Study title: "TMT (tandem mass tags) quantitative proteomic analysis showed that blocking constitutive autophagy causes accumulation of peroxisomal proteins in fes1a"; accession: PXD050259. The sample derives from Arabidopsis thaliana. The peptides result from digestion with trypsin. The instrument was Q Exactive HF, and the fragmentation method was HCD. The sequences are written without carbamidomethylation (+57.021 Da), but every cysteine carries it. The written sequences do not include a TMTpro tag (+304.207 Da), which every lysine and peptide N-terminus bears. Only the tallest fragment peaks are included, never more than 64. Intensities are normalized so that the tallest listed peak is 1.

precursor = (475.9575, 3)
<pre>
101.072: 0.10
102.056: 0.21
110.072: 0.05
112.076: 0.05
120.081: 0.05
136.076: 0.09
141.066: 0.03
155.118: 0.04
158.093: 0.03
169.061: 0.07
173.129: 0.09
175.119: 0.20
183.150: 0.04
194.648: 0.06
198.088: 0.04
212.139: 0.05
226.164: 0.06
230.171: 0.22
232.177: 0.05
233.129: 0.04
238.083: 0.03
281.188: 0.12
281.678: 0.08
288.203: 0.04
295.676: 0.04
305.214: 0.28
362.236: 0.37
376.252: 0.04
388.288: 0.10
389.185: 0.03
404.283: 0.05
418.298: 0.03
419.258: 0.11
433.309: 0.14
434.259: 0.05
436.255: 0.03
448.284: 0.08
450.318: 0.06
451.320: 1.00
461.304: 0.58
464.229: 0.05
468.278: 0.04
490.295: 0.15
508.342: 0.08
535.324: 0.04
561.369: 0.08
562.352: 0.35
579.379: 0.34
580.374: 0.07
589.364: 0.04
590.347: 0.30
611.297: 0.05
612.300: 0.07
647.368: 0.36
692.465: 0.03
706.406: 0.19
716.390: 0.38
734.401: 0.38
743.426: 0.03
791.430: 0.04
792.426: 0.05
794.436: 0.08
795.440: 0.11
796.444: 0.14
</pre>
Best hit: GVEGSLQK 0.99
Modified residues: only the fixed ones
Chemical formula: C50[13C]14H110N12[15N]4O19
Calculated monoisotopic mass: 1424.8484 Da
Mass error: +1.6 ppm
Cleavages seen: 7 of 7
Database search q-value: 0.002
Residues the ladder does not order: none
Fragment ions:
<pre>
101.072: 0.10 imm(Q)
102.056: 0.21 imm(E)
110.072: 0.05 unassigned
112.076: 0.05 unassigned
120.081: 0.05 unassigned
136.076: 0.09 unassigned
141.066: 0.03 unassigned
155.118: 0.04 unassigned
158.093: 0.03 unassigned
169.061: 0.07 unassigned
173.129: 0.09 unassigned
175.119: 0.20 unassigned
183.150: 0.04 unassigned
194.648: 0.06 unassigned
198.088: 0.04 unassigned
212.139: 0.05 unassigned
226.164: 0.06 y1 2+
230.171: 0.22 unassigned
232.177: 0.05 unassigned
233.129: 0.04 unassigned
238.083: 0.03 unassigned
281.188: 0.12 unassigned
281.678: 0.08 y2-NH3 2+
288.203: 0.04 unassigned
295.676: 0.04 unassigned
305.214: 0.28 cleaved tag
362.236: 0.37 b1
376.252: 0.04 unassigned
388.288: 0.10 unassigned
389.185: 0.03 unassigned
404.283: 0.05 unassigned
418.298: 0.03 unassigned
419.258: 0.11 unassigned
433.309: 0.14 a2
434.259: 0.05 unassigned
436.255: 0.03 unassigned
448.284: 0.08 unassigned
450.318: 0.06 unassigned
451.320: 1.00 y1
461.304: 0.58 b2
464.229: 0.05 unassigned
468.278: 0.04 unassigned
490.295: 0.15 unassigned
508.342: 0.08 unassigned
535.324: 0.04 unassigned
561.369: 0.08 y2-H2O
562.352: 0.35 a3
579.379: 0.34 y2
580.374: 0.07 unassigned
589.364: 0.04 unassigned
590.347: 0.30 b3
611.297: 0.05 unassigned
612.300: 0.07 unassigned
647.368: 0.36 b4
692.465: 0.03 y3
706.406: 0.19 a5
716.390: 0.38 b5-H2O
734.401: 0.38 b5
743.426: 0.03 unassigned
791.430: 0.04 unassigned
792.426: 0.05 unassigned
794.436: 0.08 unassigned
795.440: 0.11 unassigned
796.444: 0.14 unassigned
</pre>